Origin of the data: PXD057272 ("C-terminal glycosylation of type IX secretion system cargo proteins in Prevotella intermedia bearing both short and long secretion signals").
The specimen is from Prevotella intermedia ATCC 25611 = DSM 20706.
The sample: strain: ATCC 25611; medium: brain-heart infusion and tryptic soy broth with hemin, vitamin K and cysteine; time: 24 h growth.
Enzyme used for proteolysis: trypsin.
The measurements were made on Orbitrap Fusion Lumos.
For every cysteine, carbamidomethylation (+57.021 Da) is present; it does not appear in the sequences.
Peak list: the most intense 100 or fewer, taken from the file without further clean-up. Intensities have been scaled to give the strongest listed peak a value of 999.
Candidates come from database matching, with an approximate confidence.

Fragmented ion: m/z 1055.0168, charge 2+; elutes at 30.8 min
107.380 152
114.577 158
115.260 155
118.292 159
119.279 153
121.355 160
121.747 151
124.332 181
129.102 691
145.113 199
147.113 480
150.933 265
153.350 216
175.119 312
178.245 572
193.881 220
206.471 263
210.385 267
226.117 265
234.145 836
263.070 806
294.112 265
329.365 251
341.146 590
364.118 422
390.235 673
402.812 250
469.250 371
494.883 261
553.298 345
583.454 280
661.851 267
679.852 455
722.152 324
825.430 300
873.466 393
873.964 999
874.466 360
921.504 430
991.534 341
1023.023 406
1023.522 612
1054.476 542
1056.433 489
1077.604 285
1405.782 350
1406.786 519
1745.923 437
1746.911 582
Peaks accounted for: 129.102 [y1-H2O], 147.113 [y1], 234.145 [y2], 263.070 [b2], 341.146 [int PQD], 364.118 [b3], 390.235 [y4], 553.298 [y5], 873.466 [y16 2+], 921.504 [y9], 1023.023 [precursor-CH4SO 2+], 1023.522 [precursor-CH4SO 2+ 13C], 1077.604 [y10], 1405.782 [y13], 1406.786 [y13 13C], 1745.923 [y16]
Match: DM(+15.99)TPQDTVQRPGTIYGVSK
Certainty: very strong, 99%
PTMs: oxidation on M2 | Mass error: -0.8 ppm | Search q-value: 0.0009 | Neutral mass: 2108.019 Da | Termini: one end was not made by the enzyme | Residues the ladder does not order: D1-M2, P4-D6, T7-Q9, P11-I14, G16-V17